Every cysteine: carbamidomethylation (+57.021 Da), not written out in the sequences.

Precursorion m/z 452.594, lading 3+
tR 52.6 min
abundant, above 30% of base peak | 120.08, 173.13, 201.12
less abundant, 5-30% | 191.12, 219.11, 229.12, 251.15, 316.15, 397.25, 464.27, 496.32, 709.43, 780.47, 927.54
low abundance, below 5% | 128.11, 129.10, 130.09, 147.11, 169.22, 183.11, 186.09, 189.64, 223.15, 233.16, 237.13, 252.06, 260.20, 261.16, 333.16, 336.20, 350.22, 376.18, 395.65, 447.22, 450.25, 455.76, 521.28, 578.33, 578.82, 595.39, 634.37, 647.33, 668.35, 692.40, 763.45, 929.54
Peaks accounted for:
m/z 120.08: F immonium
m/z 129.10: y1-H2O
m/z 130.09: y1-NH3
m/z 147.11: y1
m/z 173.13: a2
m/z 183.11: b2-H2O
m/z 186.09: internal AN
m/z 191.12: internal FA-CO
m/z 201.12: b2
m/z 219.11: internal FA
m/z 223.15: internal HI-CO
m/z 229.12: internal LD
m/z 233.16: internal LF-CO
m/z 237.13: internal VH
m/z 251.15: internal HI
m/z 260.20: y2
m/z 261.16: internal LF
m/z 316.15: b3
m/z 336.20: internal VVH
m/z 350.22: internal VHI
m/z 376.18: internal DLF
m/z 397.25: y3
m/z 447.22: internal DLFA
m/z 450.25: internal NVVH
m/z 455.76: y8-NH3^2
m/z 464.27: y8^2
m/z 496.32: y4
m/z 578.33: y10^2
m/z 595.39: y5
m/z 647.33: b6
m/z 692.40: y6-NH3
m/z 709.43: y6
m/z 763.45: y7-NH3
m/z 780.47: y7
m/z 927.54: y8
Ranking:
- SLDLFANVVHIK [99%]
Molecular formula: C63H102N16O17
Monoisotopic mass: 1354.7609 Da
Backbone bonds with an ion: 10 of 11
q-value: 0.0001
Source protein: Probable isocitrate dehydrogenase [NAD] subunit beta, mitochondrial (idhb-1, Q93353)
Position in protein: 131-142
Protein's organism: Caenorhabditis elegans

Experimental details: Species: Caenorhabditis elegans. Protease used: trypsin. Instrument: Orbitrap Exploris 480; fragmentation: HCD.